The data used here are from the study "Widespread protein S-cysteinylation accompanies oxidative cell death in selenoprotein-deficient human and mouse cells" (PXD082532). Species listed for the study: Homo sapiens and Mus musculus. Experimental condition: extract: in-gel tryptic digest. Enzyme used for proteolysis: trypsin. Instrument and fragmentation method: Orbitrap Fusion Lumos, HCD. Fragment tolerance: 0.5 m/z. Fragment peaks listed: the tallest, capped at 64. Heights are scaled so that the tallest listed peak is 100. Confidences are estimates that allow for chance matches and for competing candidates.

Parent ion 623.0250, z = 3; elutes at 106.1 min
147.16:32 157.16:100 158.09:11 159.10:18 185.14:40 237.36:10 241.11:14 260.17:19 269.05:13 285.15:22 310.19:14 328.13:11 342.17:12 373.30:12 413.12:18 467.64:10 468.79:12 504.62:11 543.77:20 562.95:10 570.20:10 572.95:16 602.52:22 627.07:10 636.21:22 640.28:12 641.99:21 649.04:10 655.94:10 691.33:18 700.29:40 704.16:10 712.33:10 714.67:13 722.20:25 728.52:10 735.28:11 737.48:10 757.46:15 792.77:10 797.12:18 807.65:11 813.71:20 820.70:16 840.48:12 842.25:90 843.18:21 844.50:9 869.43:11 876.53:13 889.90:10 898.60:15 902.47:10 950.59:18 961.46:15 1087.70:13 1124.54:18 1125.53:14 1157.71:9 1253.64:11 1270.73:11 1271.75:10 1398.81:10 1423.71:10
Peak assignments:
147.16,y1
260.17,y2
373.30,y3
722.20,y5
543.77,y8++
1157.71,y9
1270.73,y10
636.21,y10++
1398.81,y11
700.29,y11++
813.71,y13++
842.25,y14++
898.60,y15++
185.14,b2
157.16,a2
159.10,imm(W)
1271.75,y10 iso1
Possible identities:
- ALGNIQIAHNLYWLLK	near certain
Modified residues: none
Theoretical neutral mass: 1866.0516 Da
Matched intensity: 45%
Residues whose order the peaks leave open: N4-I5, H9-L11, Y12-W13